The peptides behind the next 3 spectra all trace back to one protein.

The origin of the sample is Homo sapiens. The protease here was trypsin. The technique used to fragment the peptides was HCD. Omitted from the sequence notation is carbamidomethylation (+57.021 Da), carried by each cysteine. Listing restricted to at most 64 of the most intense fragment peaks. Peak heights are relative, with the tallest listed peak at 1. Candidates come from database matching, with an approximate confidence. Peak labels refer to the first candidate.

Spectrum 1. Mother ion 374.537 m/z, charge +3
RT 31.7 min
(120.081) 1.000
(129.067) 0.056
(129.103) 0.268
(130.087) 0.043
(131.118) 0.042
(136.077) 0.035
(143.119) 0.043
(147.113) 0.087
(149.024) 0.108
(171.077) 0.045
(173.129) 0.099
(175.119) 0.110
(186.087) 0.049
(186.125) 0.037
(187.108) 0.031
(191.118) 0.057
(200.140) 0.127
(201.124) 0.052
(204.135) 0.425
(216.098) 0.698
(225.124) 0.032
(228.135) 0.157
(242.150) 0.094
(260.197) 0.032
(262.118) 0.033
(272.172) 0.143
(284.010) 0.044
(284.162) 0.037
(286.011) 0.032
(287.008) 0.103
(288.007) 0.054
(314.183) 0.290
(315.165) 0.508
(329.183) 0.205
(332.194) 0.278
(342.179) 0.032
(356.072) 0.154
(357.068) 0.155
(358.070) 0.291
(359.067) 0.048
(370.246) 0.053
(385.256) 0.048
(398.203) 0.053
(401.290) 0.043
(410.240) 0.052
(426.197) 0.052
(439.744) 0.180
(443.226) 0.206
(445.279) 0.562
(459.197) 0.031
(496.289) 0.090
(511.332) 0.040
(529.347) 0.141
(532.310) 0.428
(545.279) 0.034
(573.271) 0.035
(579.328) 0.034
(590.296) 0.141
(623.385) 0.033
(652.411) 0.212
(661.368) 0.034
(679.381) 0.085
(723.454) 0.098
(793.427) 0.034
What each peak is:
120.081: F immonium
216.098: b2
445.279: y4
315.165: y3-17
532.310: y5
204.135: y2
314.183: y3-18
332.194: y3
129.103: y1-18
443.226: b4
329.183: b3
228.135: int(NI)
590.296: b5
200.140: int(NI-28)
173.129: int(SL-28)
242.150: int(LQ)
147.113: y1
679.381: y6
201.124: int(SL)
426.197: b4-17
186.087: int(QG)
130.087: y1-17
186.125: y2-18
573.271: b5-17
793.427: y7
661.368: y6-18
262.118: int(NF)
342.179: int(NIN)
187.108: y2-17
Best candidate: TNINFSLQGK
Match confidence: 0.99
Other contenders: none

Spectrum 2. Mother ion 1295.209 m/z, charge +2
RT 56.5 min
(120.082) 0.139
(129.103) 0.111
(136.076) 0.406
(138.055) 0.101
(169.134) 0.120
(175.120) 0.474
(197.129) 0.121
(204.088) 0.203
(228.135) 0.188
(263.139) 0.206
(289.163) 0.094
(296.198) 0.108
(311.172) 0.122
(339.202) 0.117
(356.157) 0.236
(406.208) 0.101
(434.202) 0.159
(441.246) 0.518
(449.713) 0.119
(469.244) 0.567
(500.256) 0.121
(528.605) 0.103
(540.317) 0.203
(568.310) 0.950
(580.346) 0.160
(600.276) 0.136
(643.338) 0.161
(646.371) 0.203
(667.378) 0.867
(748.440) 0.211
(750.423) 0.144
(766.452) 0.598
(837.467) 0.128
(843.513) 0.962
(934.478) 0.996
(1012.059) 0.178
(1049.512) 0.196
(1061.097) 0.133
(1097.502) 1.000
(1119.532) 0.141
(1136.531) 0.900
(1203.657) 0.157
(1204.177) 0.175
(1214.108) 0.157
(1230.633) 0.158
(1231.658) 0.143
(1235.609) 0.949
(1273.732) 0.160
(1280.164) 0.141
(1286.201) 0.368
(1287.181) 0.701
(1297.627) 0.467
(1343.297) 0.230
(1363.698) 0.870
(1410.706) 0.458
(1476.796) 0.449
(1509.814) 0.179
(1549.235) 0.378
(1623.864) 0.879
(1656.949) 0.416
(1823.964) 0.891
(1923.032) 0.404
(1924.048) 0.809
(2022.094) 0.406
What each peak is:
934.478: y8
568.310: b6
1235.609: y11
1136.531: y10
1823.964: y16
1623.864: y14
1363.698: y12
667.378: b7
1924.048: y17+i
766.452: b8
469.244: b5
441.246: a5
175.120: y1
1476.796: y13
2022.094: y18
1923.032: y17
1286.201: parent-18^2
356.157: b4
748.440: b8-18
646.371: y5
540.317: a6
1049.512: y9
228.135: int(LN)
1012.059: b20-18^2
580.346: int(PNGLVV)
120.082: F immonium
1061.097: y19^2
289.163: y2
Best candidate: SPNGLVVVSIFIKVSDSSNPFLNR
Match confidence: 0.99
Other contenders: none

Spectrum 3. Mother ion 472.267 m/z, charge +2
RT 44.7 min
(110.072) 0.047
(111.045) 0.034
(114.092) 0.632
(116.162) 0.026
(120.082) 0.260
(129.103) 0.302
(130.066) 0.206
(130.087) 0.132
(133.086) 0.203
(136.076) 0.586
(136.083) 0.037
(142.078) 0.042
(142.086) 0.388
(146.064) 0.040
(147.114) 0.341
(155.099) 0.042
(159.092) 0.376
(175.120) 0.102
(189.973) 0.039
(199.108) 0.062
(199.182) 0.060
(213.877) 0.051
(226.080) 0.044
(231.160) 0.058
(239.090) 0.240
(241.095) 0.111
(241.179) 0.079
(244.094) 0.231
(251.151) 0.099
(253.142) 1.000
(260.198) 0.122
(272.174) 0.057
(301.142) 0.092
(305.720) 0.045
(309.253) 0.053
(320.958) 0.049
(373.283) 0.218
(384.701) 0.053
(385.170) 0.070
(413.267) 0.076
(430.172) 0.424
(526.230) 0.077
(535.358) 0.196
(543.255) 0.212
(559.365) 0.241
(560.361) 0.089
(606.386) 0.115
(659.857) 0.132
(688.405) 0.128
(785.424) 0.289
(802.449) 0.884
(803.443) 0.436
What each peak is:
802.449: y6
114.092: a1
430.172: int(NEW)
142.086: b1
159.092: W immonium
147.114: y1
129.103: y1-18
785.424: y6-17
559.365: y4
373.283: y3
543.255: int(NEWL)
130.087: y1-17
688.405: y5
260.198: y2
385.170: b3
Best candidate: [Acetyl]-VNEWLLK
Match confidence: 0.99
Other contenders: none

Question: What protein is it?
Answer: Carbonic anhydrase-related protein 10 (CA10, Q9NS85).

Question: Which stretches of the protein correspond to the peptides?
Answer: SPNGLVVVSIFIKVSDSSNPFLNR (175-198), TNINFSLQGK (299-308), VNEWLLK (322-328).

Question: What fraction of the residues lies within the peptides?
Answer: 12% of the protein: 41 of 328 residues.